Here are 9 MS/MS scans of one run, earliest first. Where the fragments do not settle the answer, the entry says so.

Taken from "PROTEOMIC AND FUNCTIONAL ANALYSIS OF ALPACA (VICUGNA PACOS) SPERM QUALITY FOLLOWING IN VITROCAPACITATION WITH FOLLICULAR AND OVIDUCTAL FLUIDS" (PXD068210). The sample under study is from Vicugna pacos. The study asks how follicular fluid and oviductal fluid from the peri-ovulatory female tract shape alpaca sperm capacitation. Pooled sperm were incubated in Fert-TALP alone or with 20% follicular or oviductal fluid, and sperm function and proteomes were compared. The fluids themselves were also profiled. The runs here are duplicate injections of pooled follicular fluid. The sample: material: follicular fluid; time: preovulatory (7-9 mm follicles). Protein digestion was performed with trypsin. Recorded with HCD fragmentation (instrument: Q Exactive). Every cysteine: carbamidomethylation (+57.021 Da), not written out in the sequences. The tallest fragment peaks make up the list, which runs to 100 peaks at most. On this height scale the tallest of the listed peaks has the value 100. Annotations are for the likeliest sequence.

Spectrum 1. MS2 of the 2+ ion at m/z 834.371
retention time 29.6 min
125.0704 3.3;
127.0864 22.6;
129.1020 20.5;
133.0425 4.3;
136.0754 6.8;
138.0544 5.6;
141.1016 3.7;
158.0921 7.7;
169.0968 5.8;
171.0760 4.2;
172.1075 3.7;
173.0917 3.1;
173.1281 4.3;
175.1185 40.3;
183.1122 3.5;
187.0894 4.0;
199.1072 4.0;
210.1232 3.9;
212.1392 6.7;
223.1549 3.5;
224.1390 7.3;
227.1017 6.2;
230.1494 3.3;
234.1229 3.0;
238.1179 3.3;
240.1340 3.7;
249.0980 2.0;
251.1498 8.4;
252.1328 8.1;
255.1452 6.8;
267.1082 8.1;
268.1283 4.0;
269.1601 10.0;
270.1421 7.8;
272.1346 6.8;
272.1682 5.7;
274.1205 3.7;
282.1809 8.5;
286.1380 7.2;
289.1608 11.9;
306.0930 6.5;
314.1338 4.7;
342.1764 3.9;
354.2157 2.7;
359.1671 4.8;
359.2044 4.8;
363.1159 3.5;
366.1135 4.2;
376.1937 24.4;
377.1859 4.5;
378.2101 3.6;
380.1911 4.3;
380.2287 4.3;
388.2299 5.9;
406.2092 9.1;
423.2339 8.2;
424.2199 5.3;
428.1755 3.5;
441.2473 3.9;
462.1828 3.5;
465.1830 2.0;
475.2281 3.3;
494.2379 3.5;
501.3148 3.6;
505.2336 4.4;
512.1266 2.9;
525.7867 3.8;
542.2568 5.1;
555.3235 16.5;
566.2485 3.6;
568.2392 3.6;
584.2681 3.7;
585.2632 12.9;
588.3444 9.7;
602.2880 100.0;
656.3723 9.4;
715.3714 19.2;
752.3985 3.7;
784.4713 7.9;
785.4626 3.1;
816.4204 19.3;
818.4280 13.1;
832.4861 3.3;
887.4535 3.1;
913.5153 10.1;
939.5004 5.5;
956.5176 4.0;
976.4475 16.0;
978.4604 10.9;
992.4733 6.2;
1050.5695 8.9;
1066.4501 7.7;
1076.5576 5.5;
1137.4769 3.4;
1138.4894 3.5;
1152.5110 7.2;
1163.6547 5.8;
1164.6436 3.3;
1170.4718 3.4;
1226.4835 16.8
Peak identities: no assignments
Leading candidate: no reliable match
Measured neutral mass: 1666.727 Da

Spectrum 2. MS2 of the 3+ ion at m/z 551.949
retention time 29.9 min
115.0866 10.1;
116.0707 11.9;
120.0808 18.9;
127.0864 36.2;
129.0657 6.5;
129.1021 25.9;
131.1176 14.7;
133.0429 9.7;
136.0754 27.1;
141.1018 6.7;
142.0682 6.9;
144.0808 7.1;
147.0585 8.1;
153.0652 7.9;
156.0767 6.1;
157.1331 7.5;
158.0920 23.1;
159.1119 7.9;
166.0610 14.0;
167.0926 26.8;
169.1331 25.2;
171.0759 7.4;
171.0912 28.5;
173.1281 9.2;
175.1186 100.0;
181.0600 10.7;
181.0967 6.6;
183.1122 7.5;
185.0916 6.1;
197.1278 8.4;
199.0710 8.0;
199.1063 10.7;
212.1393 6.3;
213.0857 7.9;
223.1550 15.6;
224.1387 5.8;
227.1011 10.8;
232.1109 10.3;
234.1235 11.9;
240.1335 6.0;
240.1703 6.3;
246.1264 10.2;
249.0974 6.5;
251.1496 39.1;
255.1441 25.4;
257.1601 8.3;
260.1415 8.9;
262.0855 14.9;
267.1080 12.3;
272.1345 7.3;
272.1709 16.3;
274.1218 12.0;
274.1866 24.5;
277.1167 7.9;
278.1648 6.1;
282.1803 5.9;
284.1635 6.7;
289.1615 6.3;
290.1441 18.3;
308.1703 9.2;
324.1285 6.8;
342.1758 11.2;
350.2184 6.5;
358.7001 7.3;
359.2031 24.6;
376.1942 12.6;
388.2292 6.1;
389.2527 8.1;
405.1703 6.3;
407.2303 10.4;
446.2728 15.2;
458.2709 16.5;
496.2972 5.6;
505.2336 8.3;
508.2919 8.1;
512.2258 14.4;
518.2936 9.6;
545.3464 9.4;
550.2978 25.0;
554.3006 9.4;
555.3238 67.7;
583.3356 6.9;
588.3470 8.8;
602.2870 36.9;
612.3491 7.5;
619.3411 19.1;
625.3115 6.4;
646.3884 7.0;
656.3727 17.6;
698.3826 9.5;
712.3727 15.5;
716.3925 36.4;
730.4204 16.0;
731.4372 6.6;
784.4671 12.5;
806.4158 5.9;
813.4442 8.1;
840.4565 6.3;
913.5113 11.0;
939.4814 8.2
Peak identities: 158.0920 (y(1)-NH3); 175.1186 (y(1)); 262.0855 (b(2)); 358.7001 (y(6)^2+); 389.2527 (y(3)); 407.2303 (y(7)^2+); 512.2258 (b(4)); 518.2936 (y(4)); 619.3411 (y(5)); 625.3115 (b(5)); 698.3826 (y(6)-H2O); 716.3925 (y(6)); 813.4442 (y(7))
Leading candidate: NM[+15.9949]IHISEPPTETLR
Conf.: 95%
Chemical formula: C70H116N20O24S
Matched intensity: 19%
Species: Vicugna pacos
Measured neutral mass: 1652.825 Da
Order not fixed by the main ion series: N1-M2, I3-H4, S6-E7, T12-L13

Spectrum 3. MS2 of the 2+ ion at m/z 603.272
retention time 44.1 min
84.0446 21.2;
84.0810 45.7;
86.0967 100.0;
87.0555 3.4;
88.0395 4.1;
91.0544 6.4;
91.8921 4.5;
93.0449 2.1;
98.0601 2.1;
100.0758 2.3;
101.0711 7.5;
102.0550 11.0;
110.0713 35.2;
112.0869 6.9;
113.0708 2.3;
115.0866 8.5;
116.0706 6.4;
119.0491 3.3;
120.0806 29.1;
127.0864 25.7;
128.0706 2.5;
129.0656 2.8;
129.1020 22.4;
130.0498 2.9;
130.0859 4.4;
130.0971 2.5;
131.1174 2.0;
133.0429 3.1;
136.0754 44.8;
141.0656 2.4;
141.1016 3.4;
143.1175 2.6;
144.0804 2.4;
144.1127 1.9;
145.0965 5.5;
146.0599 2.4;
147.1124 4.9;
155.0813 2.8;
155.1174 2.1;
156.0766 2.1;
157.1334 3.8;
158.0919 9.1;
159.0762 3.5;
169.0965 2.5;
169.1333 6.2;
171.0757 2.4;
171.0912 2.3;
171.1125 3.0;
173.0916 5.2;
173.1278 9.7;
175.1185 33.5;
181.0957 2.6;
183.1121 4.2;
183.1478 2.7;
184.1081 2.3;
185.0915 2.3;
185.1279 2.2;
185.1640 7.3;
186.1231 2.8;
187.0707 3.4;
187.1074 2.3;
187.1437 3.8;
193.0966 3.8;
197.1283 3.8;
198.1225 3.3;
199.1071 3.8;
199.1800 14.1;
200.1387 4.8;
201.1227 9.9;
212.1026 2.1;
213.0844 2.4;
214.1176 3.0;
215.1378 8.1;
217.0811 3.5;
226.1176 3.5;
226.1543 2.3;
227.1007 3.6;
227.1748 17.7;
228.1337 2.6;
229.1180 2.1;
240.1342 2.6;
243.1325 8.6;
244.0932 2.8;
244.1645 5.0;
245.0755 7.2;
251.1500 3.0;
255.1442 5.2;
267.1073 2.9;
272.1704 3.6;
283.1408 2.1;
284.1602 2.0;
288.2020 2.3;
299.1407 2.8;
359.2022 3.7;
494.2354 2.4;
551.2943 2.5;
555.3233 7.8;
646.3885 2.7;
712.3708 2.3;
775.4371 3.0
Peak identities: no assignments
Leading candidate: unidentified
Measured neutral mass: 1204.529 Da

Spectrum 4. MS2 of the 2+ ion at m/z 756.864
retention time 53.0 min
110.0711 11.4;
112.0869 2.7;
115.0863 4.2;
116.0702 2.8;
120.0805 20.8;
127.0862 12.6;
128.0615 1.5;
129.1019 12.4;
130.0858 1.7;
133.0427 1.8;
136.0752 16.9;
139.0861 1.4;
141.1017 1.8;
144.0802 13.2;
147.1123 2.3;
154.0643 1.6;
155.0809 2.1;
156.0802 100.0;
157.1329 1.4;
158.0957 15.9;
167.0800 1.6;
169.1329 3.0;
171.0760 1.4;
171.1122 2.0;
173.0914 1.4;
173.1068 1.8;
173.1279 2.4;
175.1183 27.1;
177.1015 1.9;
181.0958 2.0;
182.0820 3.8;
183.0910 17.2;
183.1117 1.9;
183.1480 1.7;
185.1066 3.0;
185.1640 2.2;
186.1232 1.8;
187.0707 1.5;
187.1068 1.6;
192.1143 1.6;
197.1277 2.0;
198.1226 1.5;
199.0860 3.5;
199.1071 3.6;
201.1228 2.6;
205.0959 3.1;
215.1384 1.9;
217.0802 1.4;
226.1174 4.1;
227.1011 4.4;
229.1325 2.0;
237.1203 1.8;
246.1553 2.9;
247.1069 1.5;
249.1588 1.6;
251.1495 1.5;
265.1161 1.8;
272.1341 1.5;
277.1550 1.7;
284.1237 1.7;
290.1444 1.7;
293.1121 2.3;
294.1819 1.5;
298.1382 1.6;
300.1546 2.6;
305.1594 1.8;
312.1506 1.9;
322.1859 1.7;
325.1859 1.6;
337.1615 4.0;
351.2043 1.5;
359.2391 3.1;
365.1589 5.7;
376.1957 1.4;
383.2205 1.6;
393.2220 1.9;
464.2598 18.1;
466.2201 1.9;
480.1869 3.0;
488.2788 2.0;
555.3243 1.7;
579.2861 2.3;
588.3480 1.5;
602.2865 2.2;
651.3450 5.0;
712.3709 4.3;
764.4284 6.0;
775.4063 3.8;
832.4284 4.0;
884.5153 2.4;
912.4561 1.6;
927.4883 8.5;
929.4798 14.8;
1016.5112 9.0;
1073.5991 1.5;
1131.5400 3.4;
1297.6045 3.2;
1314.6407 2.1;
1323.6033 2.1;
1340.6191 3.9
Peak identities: no assignments
Leading candidate: not identified
Measured neutral mass: 1511.713 Da

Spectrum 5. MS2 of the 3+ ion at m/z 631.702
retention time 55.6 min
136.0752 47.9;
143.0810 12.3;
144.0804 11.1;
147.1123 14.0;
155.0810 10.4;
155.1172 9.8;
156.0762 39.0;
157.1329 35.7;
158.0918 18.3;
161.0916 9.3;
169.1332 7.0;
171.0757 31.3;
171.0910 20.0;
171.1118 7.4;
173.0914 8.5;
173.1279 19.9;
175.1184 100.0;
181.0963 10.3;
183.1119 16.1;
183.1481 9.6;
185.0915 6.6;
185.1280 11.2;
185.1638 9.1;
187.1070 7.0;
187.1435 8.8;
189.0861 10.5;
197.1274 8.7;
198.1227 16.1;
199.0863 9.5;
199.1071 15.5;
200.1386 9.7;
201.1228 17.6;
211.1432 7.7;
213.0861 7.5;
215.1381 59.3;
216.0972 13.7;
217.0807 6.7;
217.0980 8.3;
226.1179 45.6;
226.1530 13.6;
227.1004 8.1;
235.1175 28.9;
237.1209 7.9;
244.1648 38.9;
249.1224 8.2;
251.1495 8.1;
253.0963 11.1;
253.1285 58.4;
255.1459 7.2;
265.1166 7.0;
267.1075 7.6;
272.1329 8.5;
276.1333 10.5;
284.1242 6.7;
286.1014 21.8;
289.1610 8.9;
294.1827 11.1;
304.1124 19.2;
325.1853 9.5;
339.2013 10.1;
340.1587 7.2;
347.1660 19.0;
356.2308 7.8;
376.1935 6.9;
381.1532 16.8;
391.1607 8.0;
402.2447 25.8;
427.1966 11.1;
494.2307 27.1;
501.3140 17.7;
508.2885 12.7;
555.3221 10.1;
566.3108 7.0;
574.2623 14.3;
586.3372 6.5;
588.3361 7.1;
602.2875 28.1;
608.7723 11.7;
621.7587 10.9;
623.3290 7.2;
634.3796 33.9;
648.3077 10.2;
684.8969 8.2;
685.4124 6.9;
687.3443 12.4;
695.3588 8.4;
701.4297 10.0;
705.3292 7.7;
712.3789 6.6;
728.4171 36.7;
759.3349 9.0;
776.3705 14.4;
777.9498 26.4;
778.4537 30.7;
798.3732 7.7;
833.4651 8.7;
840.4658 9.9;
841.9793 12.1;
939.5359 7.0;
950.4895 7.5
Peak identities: 158.0918 (y(1)-NH3); 175.1184 (y(1)); 183.1481 (a(2)); 211.1432 (b(2)); 325.1853 (internal PQV); 339.2013 (b(3)); 402.2447 (y(4)); 634.3796 (y(12)^2+); 684.8969 (y(13)^2+); 728.4171 (y(14)^2+); 777.9498 (y(15)^2+); 778.4537 (y(15)^2+ isotope); 833.4651 (y(16)-NH3^2+); 840.4658 (y(8)-NH3); 841.9793 (y(16)^2+); 939.5359 (y(9)-NH3)
Leading candidate: LPQVSTPTLVEVARGLGR
Conf.: 90%
Chemical formula: C83H145N25O25
Matched intensity: 23%
Species: Vicugna pacos
Measured neutral mass: 1892.084 Da
Order not fixed by the main ion series: L1-P2, P7-R14, G15-G17

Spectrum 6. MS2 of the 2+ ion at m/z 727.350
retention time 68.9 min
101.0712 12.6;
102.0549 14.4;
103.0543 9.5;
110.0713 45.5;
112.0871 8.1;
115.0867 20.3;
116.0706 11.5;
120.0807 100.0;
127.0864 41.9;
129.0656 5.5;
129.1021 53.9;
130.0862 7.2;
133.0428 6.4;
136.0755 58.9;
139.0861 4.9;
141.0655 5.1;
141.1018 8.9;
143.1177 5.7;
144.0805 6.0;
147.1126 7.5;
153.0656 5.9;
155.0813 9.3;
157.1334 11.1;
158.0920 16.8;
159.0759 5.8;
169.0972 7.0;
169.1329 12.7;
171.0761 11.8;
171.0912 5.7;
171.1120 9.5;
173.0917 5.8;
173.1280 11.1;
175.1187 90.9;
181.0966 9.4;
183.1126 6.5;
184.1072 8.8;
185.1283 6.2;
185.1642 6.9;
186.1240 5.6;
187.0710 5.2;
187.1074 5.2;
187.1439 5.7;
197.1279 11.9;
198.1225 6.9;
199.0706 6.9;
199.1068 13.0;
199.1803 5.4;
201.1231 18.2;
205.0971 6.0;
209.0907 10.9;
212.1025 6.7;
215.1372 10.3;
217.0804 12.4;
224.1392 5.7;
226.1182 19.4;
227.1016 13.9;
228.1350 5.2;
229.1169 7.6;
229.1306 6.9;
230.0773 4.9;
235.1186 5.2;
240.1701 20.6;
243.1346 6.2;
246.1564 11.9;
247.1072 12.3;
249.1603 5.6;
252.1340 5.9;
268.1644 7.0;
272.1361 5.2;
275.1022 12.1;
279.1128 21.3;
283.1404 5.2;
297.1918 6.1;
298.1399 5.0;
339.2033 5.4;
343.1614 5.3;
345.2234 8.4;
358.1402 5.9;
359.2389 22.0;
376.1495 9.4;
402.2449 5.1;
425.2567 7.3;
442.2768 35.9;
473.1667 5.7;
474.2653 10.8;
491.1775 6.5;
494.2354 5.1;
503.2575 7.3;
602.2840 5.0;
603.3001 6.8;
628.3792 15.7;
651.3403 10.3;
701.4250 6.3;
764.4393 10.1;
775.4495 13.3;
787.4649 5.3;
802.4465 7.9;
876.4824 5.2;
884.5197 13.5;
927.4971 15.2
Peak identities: 101.0712 (Imm-Q); 112.0871 (Imm-R-NH3); 120.0807 (Imm-F); 136.0755 (Imm-Y); 158.0920 (y(1)-NH3); 175.1187 (y(1)); 229.1306 (y(2)-NH3); 246.1564 (y(2)); 247.1072 (a(2)); 268.1644 (internal PVA); 275.1022 (b(2)); 345.2234 (y(3)); 358.1402 (b(3)-H2O); 376.1495 (b(3)); 442.2768 (y(4)); 473.1667 (b(4)-H2O); 491.1775 (b(4)); 628.3792 (y(6)); 775.4495 (y(7)); 876.4824 (y(8))
Leading candidate: [-17.0265]-QYTDSTFSVPVAR
Conf.: 99%
Chemical formula: C65H96N16O22
Matched intensity: 35%
Species: Vicugna pacos
Measured neutral mass: 1452.685 Da
Order not fixed by the main ion series: Q1-Y2, S8-V9

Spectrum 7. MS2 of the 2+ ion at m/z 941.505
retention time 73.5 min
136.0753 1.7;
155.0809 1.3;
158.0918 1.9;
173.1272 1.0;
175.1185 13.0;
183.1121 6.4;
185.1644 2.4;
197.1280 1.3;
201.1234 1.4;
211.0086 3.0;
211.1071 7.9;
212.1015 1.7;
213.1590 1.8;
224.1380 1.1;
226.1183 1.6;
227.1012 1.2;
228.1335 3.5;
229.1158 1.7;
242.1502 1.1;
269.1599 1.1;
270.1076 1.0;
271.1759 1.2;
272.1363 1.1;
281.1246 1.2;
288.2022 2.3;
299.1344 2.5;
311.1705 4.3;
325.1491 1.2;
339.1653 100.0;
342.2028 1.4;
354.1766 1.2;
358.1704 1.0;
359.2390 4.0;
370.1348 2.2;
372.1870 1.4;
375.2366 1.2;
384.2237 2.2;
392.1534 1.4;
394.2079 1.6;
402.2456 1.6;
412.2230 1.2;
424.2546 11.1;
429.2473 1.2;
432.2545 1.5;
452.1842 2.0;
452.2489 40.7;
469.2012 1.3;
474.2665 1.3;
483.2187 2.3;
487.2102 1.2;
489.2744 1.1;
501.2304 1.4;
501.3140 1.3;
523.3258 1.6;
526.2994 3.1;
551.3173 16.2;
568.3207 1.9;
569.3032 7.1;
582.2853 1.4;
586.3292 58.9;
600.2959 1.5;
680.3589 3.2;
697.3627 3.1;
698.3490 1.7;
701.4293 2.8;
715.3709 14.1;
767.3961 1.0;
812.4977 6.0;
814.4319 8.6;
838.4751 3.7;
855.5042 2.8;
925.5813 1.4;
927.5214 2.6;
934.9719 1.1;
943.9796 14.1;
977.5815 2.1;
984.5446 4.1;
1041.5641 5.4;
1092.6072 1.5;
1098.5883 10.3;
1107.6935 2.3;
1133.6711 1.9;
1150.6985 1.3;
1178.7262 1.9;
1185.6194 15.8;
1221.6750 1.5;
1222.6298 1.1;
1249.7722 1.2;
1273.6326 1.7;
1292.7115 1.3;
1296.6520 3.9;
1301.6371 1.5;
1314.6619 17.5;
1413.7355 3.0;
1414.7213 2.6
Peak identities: 158.0918 (y(1)-NH3); 173.1272 (internal SL-CO); 175.1185 (y(1)); 183.1121 (a(2)); 185.1644 (internal LV-CO); 201.1234 (internal SL); 211.1071 (b(2)); 213.1590 (internal LV); 228.1335 (internal VQ); 229.1158 (internal VE); 242.1502 (internal QL); 271.1759 (y(2)-NH3); 288.2022 (y(2)); 311.1705 (a(3)); 339.1653 (b(3)); 342.2028 (internal LVE); 375.2366 (y(3)); 424.2546 (a(4)); 432.2545 (y(4)); 452.2489 (b(4)); 489.2744 (y(5)); 523.3258 (a(5)); 551.3173 (b(5)); 680.3589 (b(6)); 1185.6194 (y(13)-NH3); 1314.6619 (y(14)-NH3); 1413.7355 (y(15)-NH3)
Leading candidate: [-17.0265]-QVQLVETGGGLVQTGGSLR
Conf.: 98%
Chemical formula: C80H136N24O28
Matched intensity: 53%
Species: Vicugna pacos
Measured neutral mass: 1880.995 Da
Order not fixed by the main ion series: Q1-V2, T7-T14

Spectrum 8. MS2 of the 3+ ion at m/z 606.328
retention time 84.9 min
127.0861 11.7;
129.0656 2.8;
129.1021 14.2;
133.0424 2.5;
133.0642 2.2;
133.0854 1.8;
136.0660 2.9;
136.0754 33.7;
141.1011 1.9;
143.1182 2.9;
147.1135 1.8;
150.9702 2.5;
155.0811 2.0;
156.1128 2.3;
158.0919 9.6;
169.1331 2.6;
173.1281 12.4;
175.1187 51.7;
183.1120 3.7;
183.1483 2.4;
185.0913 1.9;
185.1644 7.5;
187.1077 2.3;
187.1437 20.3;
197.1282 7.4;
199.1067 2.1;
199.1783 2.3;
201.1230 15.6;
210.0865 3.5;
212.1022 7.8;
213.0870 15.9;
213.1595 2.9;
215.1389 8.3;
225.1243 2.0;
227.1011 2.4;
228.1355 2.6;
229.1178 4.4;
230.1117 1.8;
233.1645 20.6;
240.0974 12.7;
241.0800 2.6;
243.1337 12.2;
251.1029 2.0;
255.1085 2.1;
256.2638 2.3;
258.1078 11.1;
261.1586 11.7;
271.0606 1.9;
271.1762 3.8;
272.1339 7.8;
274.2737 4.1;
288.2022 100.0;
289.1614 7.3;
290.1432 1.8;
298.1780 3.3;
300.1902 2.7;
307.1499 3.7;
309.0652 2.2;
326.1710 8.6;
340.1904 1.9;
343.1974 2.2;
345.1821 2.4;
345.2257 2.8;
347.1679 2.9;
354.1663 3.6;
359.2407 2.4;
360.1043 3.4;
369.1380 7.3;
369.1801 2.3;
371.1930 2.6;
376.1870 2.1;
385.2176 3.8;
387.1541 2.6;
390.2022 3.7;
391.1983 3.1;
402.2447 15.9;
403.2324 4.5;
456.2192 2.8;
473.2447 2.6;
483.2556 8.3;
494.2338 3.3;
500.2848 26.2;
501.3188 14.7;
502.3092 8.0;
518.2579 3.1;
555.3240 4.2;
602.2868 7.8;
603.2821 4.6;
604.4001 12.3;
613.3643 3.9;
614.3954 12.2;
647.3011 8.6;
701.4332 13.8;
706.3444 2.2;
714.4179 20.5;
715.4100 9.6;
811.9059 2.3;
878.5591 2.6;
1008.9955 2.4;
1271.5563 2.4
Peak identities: 158.0919 (y(1)-NH3); 175.1187 (y(1)); 233.1645 (a(2)); 261.1586 (b(2)); 271.1762 (y(2)-NH3); 288.2022 (y(2)); 298.1780 (y(5)-H2O^2+); 326.1710 (internal IPD); 371.1930 (internal LEQ); 385.2176 (y(3)-H2O); 390.2022 (b(3)); 403.2324 (y(3)); 483.2556 (y(4)-NH3); 500.2848 (y(4)); 518.2579 (b(4)); 613.3643 (y(5)); 647.3011 (b(5)); 714.4179 (y(6))
Leading candidate: FLEQELETITIPDLR
Conf.: 99%
Chemical formula: C82H133N19O27
Matched intensity: 39%
Species: Vicugna pacos
Measured neutral mass: 1815.962 Da
Order not fixed by the main ion series: F1-L2, L6-I9

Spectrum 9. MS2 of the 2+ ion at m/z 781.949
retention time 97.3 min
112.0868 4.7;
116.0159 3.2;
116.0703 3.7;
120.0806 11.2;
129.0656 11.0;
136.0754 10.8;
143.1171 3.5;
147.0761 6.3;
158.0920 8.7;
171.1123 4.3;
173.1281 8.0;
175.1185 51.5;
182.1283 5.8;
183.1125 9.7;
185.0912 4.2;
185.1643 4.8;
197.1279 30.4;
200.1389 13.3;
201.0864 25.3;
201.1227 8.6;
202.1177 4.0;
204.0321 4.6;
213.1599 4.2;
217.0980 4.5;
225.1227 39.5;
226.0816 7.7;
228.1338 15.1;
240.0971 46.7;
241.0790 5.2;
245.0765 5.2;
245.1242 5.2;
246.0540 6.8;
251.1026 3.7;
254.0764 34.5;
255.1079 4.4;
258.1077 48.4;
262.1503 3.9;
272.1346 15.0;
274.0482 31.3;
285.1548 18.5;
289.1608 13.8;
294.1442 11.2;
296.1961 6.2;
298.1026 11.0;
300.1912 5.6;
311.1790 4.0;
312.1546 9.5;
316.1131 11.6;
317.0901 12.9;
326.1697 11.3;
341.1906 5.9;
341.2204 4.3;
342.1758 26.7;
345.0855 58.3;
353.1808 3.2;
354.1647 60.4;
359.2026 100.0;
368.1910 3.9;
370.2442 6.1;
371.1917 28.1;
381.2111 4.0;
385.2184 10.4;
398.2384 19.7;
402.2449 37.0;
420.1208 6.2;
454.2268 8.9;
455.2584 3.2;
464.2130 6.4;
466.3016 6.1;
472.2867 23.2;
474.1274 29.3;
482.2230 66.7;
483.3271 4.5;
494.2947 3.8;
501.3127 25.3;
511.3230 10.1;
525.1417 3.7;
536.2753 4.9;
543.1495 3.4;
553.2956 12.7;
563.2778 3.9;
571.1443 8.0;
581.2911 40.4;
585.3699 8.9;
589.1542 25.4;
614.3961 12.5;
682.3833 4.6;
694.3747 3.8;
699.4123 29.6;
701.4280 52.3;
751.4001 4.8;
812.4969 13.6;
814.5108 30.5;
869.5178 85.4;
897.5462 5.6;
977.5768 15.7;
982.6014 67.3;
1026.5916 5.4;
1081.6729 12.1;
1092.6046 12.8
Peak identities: 112.0868 (Imm-R-NH3); 143.1171 (internal IG-CO); 158.0920 (y(1)-NH3); 171.1123 (internal IG); 175.1185 (y(1)); 185.0912 (internal PS); 185.1643 (internal VI-CO); 197.1279 (a(2)); 200.1389 (internal QV-CO); 213.1599 (internal VI); 225.1227 (b(2)); 228.1338 (internal QV); 240.0971 (internal EQ-H2O); 245.1242 (y(2)-NH3); 258.1077 (internal EQ); 262.1503 (y(2)); 285.1548 (internal GIN); 326.1697 (a(3)); 341.1906 (y(3)-H2O); 342.1758 (y(3)-NH3); 353.1808 (internal LEQ-H2O); 354.1647 (b(3)); 359.2026 (y(3)); 371.1917 (internal LEQ); 398.2384 (y(7)-NH3^2+); 454.2268 (a(4)); 455.2584 (y(4)-NH3); 464.2130 (b(4)-H2O); 472.2867 (y(4)); 482.2230 (b(4)); 553.2956 (a(5)); 563.2778 (b(5)-H2O); 581.2911 (b(5)); 585.3699 (y(5)); 682.3833 (y(6)-NH3); 694.3747 (b(6)); 699.4123 (y(6)); 751.4001 (b(7)); 812.4969 (y(7)); 869.5178 (y(8)); 982.6014 (y(9)); 1081.6729 (y(10))
Leading candidate: [-17.0265]-QLEQVIGINLLPSR
Conf.: 99%
Chemical formula: C70H119N19O21
Matched intensity: 58%
Species: Vicugna pacos
Measured neutral mass: 1561.883 Da
Order not fixed by the main ion series: Q1-L2